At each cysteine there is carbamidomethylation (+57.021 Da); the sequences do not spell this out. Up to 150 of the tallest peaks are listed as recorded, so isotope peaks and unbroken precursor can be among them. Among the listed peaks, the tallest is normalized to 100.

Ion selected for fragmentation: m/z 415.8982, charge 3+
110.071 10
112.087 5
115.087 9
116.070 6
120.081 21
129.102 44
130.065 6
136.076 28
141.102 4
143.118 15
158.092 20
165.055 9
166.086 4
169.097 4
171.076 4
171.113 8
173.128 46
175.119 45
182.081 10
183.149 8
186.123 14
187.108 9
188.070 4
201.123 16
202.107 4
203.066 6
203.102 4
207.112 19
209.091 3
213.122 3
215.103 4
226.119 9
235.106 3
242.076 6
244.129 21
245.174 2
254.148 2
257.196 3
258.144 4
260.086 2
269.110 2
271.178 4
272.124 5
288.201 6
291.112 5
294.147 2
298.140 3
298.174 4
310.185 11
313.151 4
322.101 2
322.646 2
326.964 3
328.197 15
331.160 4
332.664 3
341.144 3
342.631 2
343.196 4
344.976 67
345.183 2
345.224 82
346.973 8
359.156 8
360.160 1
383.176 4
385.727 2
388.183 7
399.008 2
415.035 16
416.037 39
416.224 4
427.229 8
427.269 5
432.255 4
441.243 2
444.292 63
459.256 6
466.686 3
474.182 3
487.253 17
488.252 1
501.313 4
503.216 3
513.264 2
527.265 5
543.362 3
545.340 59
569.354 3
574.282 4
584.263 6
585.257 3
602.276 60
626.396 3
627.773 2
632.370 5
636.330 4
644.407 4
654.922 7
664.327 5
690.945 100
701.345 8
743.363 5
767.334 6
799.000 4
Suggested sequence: KDSGVDVTVGLR
P(correct): 99%
Monoisotopic mass: 1244.6725 Da
Precursor error: +0.2 ppm
Explained intensity: 41%
Backbone bonds with an ion: 10 of 11
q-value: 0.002
Protein: Ketol-acid reductoisomerase (NADP(+)) (ilvC, Q9HVA2)
Position in protein: 36-47
Species: Pseudomonas aeruginosa
Specificity: one end was not made by the enzyme
Residues the ladder does not order: K1-D2
Matched peaks: immonium R-17 (112.087), y_1-17 (158.092), b_3^2 (166.086), y_1 (175.119), b_2-18 (226.119), internal-DSG-18 (242.076), b_2 (244.129), internal-TVG (258.144), internal-DSG (260.086), y_2-17 (271.178), internal-GVD (272.124), y_2 (288.201), b_3-18 (313.151), y_3-17 (328.197), b_3 (331.160), y_3 (345.224), internal-DSGV (359.156), internal-DSGV iso1 (360.160), b_4 (388.183), y_4-17 (427.269), y_4 (444.292), a_5 (459.256), b_5 (487.253), b_5 iso1 (488.252), y_5 (545.340), a_6 (574.282), b_6-18 (584.263), b_6 (602.276), y_6-18 (626.396), y_6 (644.407), b_7 (701.345)

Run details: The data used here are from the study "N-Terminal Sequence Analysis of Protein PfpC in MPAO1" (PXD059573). The sample is from Pseudomonas aeruginosa PAO1. Conditions of this sample: strain: MPAO1; extract: in-gel protease digest. Enzyme used for proteolysis: chymotrypsin. Run on Q Exactive HF.